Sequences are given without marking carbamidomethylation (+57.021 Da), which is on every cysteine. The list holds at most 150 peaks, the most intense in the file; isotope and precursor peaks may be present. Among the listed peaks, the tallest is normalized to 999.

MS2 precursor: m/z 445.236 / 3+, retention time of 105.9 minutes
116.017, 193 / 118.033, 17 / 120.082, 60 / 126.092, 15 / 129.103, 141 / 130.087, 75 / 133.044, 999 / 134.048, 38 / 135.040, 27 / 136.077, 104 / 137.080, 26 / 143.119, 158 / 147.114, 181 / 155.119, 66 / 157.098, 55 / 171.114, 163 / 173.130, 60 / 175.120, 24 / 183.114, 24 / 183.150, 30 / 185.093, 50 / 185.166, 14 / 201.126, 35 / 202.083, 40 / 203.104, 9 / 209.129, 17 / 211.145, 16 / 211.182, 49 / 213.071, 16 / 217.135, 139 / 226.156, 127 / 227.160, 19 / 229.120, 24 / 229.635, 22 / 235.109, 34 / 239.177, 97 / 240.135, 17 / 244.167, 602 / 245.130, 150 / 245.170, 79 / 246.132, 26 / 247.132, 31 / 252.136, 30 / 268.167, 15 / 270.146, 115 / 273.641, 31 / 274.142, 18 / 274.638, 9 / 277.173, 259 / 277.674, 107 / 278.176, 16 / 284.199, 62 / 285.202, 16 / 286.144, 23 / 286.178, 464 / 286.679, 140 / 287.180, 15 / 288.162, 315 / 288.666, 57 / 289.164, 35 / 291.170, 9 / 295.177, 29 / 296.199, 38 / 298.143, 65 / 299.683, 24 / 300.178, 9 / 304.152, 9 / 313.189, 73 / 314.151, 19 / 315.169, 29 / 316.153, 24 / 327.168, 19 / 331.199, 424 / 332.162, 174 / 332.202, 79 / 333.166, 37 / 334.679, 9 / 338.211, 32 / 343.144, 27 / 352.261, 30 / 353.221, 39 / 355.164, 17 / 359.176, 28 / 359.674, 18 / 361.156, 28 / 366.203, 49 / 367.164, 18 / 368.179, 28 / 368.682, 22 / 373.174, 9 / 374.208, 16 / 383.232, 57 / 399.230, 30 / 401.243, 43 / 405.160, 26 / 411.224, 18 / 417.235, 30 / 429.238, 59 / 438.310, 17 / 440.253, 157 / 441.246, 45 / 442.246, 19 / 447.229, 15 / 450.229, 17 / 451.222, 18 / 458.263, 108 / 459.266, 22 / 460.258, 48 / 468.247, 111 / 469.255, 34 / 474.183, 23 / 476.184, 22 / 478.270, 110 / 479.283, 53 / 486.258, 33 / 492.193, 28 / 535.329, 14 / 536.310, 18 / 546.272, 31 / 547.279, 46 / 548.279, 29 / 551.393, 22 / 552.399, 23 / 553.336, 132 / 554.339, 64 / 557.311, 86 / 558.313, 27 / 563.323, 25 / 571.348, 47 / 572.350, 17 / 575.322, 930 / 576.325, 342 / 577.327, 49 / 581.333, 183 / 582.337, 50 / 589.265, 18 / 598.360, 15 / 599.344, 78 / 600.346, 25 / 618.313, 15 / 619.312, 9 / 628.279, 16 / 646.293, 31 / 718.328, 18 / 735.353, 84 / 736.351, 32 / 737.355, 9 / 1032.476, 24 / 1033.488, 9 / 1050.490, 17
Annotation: immonium F 120.082, y(1)-H2O 129.103, y(1)-NH3 130.087, immonium C(cam) 133.044, immonium C(cam) iso1 134.048, a(2) 143.119, y(1) 147.114, y(3)-H2O^2+ 157.098, b(2) 171.114, internal-SL-CO 173.130, internal-SL-H2O 183.114, internal-SP 185.093, internal-SL 201.126, internal-PF-CO 217.135, y(2)-H2O 226.156, y(2)-H2O iso1 227.160, internal-LD 229.120, internal-FS 235.109, y(2) 244.167, internal-PF 245.130, y(2) iso1 245.170, internal-PF iso1 246.132, b(3) 284.199, b(3) iso1 285.202, internal-GLD 286.144, y(5)^2+ 288.162, y(5)^2+ iso1 288.666, internal-LDS-H2O 298.143, y(3)-H2O 313.189, internal-PFS-H2O 314.151, internal-LDS 316.153, y(3) 331.199, internal-PFS 332.162, y(3) iso1 332.202, internal-PFS iso1 333.166, internal-SLC-H2O 343.144, y(6)-H2O^2+ 359.176, internal-SLC 361.156, y(6)^2+ 368.179, y(6)^2+ iso1 368.682, internal-GLDS 373.174, b(4) 399.230, internal-CPF 405.160, internal-LDSL 429.238, a(5) 458.263, a(5) iso1 459.266, y(4)-H2O 460.258, b(5)-H2O 468.247, b(5)-H2O iso1 469.255, internal-DSLC 476.184, y(4) 478.270, b(5) 486.258, internal-CPFS 492.193, y(5)-H2O 557.311, y(5)-H2O iso1 558.313, a(6) 571.348, a(6) iso1 572.350, y(5) 575.322, y(5) iso1 576.325, y(5) iso2 577.327, b(6)-H2O 581.333, b(6)-H2O iso1 582.337, b(6) 599.344, b(6) iso1 600.346, y(6)-NH3 718.328, y(6) 735.353, y(6) iso1 736.351, y(6) iso2 737.355, y(9) 1050.490
Interpretation: LGLDSLCPFSPK (0.99)
Modifications: only the fixed ones | Formula: C60H96N14O18S | Monoisotopic mass: 1332.6748 Da | Backbone bonds with an ion: 10 of 11 | Measured neutral mass: 1332.686 Da

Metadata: The sample was obtained from Homo sapiens. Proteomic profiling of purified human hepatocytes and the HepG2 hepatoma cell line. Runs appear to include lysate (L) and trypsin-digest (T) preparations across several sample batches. Recorded for this sample: method: Q Exactive, LC-MS/MS. Protease: trypsin. Peptides were fragmented with HCD.